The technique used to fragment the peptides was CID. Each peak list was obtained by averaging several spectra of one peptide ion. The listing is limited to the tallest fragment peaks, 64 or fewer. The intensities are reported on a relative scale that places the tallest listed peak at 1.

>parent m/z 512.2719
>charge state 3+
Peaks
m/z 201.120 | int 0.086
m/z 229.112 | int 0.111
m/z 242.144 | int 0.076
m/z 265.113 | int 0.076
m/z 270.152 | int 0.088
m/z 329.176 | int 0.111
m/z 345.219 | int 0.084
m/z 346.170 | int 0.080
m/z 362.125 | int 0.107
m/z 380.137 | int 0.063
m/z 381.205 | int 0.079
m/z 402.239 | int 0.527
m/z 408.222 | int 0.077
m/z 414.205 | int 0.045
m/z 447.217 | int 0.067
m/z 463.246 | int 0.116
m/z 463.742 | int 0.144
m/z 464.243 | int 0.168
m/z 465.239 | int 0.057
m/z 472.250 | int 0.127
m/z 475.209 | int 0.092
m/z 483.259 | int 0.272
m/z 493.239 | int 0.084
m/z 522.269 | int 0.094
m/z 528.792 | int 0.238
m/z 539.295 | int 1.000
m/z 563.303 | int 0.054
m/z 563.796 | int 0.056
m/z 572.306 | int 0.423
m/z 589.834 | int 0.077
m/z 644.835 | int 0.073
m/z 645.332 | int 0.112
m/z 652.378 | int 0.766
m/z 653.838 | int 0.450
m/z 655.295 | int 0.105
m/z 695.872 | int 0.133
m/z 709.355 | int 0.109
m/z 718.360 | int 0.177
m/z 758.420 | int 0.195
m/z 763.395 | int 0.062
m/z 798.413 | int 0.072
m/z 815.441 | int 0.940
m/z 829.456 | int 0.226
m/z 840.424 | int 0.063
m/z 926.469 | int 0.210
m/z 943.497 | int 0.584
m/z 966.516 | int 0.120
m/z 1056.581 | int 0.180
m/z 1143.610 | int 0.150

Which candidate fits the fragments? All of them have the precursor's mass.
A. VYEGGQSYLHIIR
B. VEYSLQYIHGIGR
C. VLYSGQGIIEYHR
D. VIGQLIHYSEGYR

Which one? B, VEYSLQYIHGIGR. Matched b and y ions by option: 3 for A, 16 for B, 2 for C and 1 for D.

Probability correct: 99%
Ions assigned: y5 at 539.295, y7 at 815.441, y6 at 652.378, y8 at 943.497, y4 at 402.239, y11^2 at 653.838, y10^2 at 572.306, y9^2 at 528.792, y8-17 at 926.469, y9 at 1056.581, y12^2 at 718.360, y8-17^2+i at 464.243, y10 at 1143.610, y8-17^2 at 463.742, y8^2 at 472.250, y11-17^2 at 645.332, int(SLQ) at 329.176, b2 at 229.112, y12-18^2 at 709.355, int(EYS-18) at 362.125, y5-17 at 522.269, y5^2 at 270.152, a2 at 201.120, y3 at 345.219, y7^2 at 408.222, int(LQ) at 242.144, y11-18^2 at 644.835, y7-17 at 798.413, int(EYS) at 380.137, y10-17^2 at 563.796, y10-18^2 at 563.303, int(YIH) at 414.205